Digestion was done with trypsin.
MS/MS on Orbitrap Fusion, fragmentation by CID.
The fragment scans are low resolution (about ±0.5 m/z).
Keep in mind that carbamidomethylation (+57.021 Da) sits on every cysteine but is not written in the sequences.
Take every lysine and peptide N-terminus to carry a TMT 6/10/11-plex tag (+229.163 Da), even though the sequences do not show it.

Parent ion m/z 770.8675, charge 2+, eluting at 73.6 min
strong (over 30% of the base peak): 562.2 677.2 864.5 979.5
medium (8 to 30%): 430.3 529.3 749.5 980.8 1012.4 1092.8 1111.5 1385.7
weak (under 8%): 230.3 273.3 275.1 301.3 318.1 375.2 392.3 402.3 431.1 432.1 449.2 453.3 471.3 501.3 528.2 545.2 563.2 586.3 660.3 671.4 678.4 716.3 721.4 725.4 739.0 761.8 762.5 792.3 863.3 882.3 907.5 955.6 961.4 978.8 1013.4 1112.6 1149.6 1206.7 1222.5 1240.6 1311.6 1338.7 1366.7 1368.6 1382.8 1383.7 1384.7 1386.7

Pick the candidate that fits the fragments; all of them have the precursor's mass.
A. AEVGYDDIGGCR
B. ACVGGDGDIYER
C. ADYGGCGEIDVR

Selected: A, AEVGYDDIGGCR.

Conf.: secure
Fragment annotation:
  273.3 a1
  301.3 b1
  375.2 y3-NH3
  392.3 y3
  402.3 a2
  430.3 b2
  432.1 y4-NH3
  449.2 y4
  501.3 a3
  529.3 b3
  545.2 y5-NH3
  562.2 y5
  563.2 y5 isotope
  586.3 b4
  660.3 y6-NH3
  677.2 y6
  678.4 y6 isotope
  721.4 a5
  749.5 b5
  792.3 y7
  864.5 b6
  955.6 y8
  979.5 b7
  1012.4 y9
  1013.4 y9 isotope
  1092.8 b8
  1111.5 y10
  1112.6 y10 isotope
  1149.6 b9
  1206.7 b10
  1240.6 y11
  1366.7 b11